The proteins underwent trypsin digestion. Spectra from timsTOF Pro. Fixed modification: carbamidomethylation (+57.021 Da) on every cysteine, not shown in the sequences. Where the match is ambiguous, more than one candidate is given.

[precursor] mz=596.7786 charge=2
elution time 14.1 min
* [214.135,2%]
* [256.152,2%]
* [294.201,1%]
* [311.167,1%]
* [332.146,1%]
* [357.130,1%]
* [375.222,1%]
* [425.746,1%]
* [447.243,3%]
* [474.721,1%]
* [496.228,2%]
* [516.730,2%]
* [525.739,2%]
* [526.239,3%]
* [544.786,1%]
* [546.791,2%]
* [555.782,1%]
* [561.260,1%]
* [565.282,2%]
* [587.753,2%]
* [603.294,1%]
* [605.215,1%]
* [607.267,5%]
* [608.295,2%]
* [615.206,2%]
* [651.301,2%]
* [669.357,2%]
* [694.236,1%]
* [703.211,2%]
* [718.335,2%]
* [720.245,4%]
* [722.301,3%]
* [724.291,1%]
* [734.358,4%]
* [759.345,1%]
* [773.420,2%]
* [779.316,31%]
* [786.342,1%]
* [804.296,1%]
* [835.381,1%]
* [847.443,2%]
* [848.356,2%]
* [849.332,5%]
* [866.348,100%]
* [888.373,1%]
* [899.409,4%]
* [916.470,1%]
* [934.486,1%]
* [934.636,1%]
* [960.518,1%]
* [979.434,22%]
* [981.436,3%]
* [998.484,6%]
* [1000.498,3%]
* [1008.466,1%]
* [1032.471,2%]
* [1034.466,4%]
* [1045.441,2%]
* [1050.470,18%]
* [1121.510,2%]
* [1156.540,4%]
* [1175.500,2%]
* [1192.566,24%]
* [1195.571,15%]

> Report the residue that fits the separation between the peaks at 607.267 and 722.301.
The match is aspartate (D): gap 115.034, residue mass 115.027.

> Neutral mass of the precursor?
Multiplying (m/z − 1.00728) by 2 gives a neutral mass of 1191.543 Da.

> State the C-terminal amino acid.
Lysine, written K.

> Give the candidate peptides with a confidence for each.
- AAALSGDCNWK | 99%

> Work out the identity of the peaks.
y4 (607.267); y5 (722.301); y6 (779.316); y7 (866.348); y8 (979.434); y9 (1050.470); y9++ (525.739); y10 (1121.510); y10++ (561.260); y9-H2O++ (516.730)